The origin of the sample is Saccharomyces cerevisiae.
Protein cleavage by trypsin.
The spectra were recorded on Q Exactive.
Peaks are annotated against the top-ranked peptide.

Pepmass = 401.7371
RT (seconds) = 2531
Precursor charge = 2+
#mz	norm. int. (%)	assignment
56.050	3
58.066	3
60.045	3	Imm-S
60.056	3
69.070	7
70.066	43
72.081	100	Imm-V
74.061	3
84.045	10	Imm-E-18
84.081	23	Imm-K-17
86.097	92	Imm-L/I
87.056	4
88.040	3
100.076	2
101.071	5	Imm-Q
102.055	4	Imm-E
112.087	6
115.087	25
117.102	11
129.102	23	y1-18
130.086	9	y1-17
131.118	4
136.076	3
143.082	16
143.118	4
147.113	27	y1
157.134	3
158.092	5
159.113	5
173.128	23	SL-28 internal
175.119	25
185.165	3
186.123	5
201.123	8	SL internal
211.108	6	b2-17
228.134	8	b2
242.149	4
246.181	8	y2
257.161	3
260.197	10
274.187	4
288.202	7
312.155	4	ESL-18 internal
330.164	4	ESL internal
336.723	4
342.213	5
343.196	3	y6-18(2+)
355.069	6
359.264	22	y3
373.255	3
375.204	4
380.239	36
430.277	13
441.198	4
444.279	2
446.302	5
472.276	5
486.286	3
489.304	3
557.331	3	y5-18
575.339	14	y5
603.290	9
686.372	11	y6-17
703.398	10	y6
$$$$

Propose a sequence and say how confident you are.
VQESLVK [99%]

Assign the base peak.
m/z 72.081 is labelled Imm-V, which refers to the immonium ion of valine.

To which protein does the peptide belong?
Folylpolyglutamate synthase (MET7, Q08645), residues 485 to 491.